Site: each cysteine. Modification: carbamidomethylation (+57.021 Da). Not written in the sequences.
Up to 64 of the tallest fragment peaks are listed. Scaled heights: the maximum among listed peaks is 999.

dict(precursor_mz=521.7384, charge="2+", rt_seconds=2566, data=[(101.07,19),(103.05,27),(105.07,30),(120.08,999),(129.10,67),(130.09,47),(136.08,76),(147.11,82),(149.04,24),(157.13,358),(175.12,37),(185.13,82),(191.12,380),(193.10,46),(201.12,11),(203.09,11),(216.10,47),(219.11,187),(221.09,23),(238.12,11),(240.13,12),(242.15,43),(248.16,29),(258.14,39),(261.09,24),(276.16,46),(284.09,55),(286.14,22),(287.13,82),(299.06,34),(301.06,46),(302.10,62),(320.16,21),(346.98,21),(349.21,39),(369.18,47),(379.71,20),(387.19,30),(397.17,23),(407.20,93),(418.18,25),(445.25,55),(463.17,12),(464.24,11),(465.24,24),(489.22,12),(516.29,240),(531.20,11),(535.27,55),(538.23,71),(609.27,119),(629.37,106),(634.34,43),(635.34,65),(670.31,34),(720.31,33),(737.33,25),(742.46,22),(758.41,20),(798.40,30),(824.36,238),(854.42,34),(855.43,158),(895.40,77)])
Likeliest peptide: FASQAMMEK, probability 0.99
PTMs: none; Molecular formula: C44H71N11O14S2; Theoretical neutral mass: 1041.4623 Da; Precursor error: -0.1 ppm; Matched intensity: 56%; Backbone bonds with an ion: 8 of 8; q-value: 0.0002; Order not fixed by the main ion series: none
Fragment matches:
- 101.07: imm. Q
- 120.08: imm. F
- 129.10: y1-H2O
- 130.09: y1-NH3
- 147.11: y1
- 191.12: a2
- 203.09: internal-AM
- 216.10: internal-SQ
- 219.11: b2
- 258.14: y2-H2O
- 261.09: internal-ME
- 276.16: y2
- 287.13: internal-ASQ
- 407.20: y3
- 418.18: internal-SQAM
- 538.23: y4
- 609.27: y5
- 720.31: y6-NH3
- 737.33: y6
- 824.36: y7
- 895.40: y8
Probable second peptide in the scan: EGDLIAAQAR (2+), giving y1 175.12, b3 302.10, y4 445.25, y5 516.29, y6 629.37, y7 742.46

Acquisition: The peptides result from digestion with trypsin. Acquired on Q Exactive HF with HCD.